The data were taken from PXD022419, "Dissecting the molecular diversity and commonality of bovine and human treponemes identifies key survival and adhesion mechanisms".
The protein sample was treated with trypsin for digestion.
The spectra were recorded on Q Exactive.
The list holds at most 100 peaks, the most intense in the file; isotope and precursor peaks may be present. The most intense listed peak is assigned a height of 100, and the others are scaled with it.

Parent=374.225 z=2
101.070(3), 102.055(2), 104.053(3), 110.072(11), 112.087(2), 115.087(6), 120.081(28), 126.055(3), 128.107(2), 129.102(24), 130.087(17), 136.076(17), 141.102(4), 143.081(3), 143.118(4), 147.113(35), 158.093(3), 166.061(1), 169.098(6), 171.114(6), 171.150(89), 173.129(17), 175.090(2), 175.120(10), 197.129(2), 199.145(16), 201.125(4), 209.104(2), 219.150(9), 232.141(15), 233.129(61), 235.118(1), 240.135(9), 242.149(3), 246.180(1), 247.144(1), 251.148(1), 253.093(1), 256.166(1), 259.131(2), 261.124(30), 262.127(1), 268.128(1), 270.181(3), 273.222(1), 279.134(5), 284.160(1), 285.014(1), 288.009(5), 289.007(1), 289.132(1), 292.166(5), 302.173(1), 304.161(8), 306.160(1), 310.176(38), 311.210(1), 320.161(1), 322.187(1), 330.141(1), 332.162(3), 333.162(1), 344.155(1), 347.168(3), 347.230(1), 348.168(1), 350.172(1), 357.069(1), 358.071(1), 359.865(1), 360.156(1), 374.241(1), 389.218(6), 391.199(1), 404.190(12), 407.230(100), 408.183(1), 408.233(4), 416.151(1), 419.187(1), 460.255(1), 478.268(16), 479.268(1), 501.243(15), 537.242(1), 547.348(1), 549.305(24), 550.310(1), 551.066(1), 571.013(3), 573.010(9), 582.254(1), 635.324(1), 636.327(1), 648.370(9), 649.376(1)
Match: VVAAPYK, 99%
Calculated monoisotopic mass: 746.4327 Da
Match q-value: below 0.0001
From protein: Endonuclease/exonuclease/phosphatase domain-containing protein (HMPREF9195_00879, A0AA87NV39)
Position in protein: 494-500
Measured neutral mass: 746.435 Da
Marked peaks: 115.09 [AA-28 internal]; 129.10 [y1-18]; 130.09 [y1-17]; 136.08 [immonium Y]; 141.10 [AP-28 internal]; 143.08 [AA internal]; 143.12 [VA-28 internal]; 147.11 [y1]; 169.10 [AP internal]; 171.11 [VA internal]; 171.15 [a2]; 199.15 [b2]; 233.13 [PY-28 internal]; 240.14 [AAP internal]; 242.15 [VAA internal]; 261.12 [PY internal]; 262.13 [PY internal M+1]; 270.18 [b3]; 292.17 [y2-18]; 310.18 [y2]; 332.16 [APY internal]; 333.16 [APY internal M+1]; 389.22 [y3-18]; 407.23 [y3]; 408.23 [y3 M+1]; 460.26 [y4-18]; 478.27 [y4]; 479.27 [y4 M+1]; 549.31 [y5]; 550.31 [y5 M+1]; 648.37 [y6]; 649.38 [y6 M+1]